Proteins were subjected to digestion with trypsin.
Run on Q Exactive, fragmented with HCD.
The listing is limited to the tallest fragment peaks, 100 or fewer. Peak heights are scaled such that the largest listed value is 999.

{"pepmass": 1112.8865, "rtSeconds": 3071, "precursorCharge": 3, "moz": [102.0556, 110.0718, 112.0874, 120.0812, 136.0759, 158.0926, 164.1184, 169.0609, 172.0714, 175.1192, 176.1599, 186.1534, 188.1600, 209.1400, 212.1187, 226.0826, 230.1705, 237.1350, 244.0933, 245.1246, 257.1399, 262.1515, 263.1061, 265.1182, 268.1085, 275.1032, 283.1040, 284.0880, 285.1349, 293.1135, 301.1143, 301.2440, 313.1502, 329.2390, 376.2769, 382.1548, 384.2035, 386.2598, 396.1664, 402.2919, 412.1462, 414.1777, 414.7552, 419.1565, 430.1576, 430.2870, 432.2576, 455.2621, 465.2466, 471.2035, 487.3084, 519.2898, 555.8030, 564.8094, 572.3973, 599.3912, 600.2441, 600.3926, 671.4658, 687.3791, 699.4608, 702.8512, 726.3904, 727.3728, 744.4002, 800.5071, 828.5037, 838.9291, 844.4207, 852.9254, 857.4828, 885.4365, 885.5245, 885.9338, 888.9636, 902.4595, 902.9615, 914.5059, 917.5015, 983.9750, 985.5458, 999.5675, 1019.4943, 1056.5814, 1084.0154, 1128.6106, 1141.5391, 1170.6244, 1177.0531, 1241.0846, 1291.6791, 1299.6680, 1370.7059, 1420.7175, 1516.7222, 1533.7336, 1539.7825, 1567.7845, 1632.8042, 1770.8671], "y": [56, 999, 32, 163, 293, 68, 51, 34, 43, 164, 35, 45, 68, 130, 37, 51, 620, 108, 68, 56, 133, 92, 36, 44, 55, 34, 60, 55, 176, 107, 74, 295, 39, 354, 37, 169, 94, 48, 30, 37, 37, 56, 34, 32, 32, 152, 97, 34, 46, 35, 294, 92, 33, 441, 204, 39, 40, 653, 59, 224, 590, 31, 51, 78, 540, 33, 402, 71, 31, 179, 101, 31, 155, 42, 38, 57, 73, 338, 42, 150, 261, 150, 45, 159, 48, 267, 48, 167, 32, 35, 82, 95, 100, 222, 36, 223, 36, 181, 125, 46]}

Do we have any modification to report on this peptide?
Yes (a TMT 6/10/11-plex tag on the N-terminus and dioxidation on M15).

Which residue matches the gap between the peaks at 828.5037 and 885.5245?
The peaks are 57.0208 apart, matching glycine (G) with residue mass 57.0215.

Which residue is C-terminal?
R, that is, arginine.

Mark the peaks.
y1 +R 175.12
y2 +S 262.15
y4 +GI 432.26
y5 +S 519.29
y7 +PA 687.38
y8 +G 744.40
y9 +I 857.48
y10 +G 914.51
y11 +A 985.55
y12 +A 1056.58
y13 +N 1170.62
y14 +E 1299.67
y15 +A 1370.71
y16 +M(diox) 1533.73
y17 +V 1632.80
y18++ +H 885.44
b1 +(tmt)-V 329.24
b2 +T 430.29
b3 +G 487.31
b4 +L 600.39
b5 +V 699.46
b6 +E 828.50
b7 +G 885.52
b8 +N 999.57
b9 +E 1128.61
b10 +Y 1291.68
b11 +E 1420.72
b12 +F 1567.78
b13++ +H 852.93
b14++ +V 902.46
b15++ +M(diox) 983.98
b16++ +A 1019.49
b17++ +E 1084.02
y1-NH3 158.09
y2-NH3 245.12
y8-H2O 726.39
y8-NH3 727.37
b13-NH3++ 844.42
a1 301.24
a2 402.29
a4 572.40
a5 671.47
a6 800.51
a12 1539.78
internal-GN 172.07
internal-HV-CO 209.14
internal-NE-H2O 226.08
internal-HV 237.14
internal-NE 244.09
internal-FH-CO 257.14
internal-VM(diox) 263.11
internal-EY-CO 265.12
internal-EY-H2O 275.10
internal-EGN-H2O 283.10
internal-FH 285.13
internal-EY 293.11
internal-EGN 301.11
internal-GPAS 313.15
internal-FHV 384.20
internal-EFH-H2O 396.17
internal-EFH 414.18
internal-EGNE 430.16
internal-HVM(diox)A 471.20
immonium E 102.06
immonium H 110.07
immonium R-NH3 112.09
immonium F 120.08
immonium Y 136.08
cleaved tag 230.17
y18++ M+1 885.93
b14++ M+1 902.96

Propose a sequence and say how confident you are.
(tmt)-VTGLVEGNEYEFHVM(diox)AENAAGIGPASGISR
Certainty: high, 90%